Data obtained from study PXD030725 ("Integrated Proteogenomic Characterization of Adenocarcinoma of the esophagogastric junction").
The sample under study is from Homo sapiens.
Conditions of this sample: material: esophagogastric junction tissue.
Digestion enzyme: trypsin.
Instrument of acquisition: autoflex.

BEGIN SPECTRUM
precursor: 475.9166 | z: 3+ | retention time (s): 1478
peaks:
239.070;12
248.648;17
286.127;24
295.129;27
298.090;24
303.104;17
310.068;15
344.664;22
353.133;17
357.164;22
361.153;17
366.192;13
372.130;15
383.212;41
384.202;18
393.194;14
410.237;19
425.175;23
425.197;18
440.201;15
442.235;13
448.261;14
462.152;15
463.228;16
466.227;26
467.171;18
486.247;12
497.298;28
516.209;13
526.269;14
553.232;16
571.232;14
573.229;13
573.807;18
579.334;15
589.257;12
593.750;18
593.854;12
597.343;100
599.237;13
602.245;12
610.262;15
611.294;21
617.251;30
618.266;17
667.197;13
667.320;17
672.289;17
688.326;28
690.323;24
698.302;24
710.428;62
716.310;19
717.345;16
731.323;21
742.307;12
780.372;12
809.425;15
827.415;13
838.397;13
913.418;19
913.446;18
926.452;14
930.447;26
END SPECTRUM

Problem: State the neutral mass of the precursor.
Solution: The neutral mass is 1424.728 Da, from (m/z − 1.00728) × 3.

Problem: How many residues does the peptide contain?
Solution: 12 residues long.

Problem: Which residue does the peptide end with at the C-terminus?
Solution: The residue is arginine (R).

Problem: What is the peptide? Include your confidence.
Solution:
1. FAHC[Carbamidomethyl]TVLTIAHR	confident

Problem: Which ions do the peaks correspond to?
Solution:
y4^2	248.648
internal-C[Carbamidomethyl]TV	361.153
y3-NH3	366.192
y3	383.212
b4	516.209
y5-H2O	579.334
a5	589.257
y5	597.343
b5-H2O	599.237
b5	617.251
b6-H2O	698.302
y6	710.428
b6	716.310
b8	930.447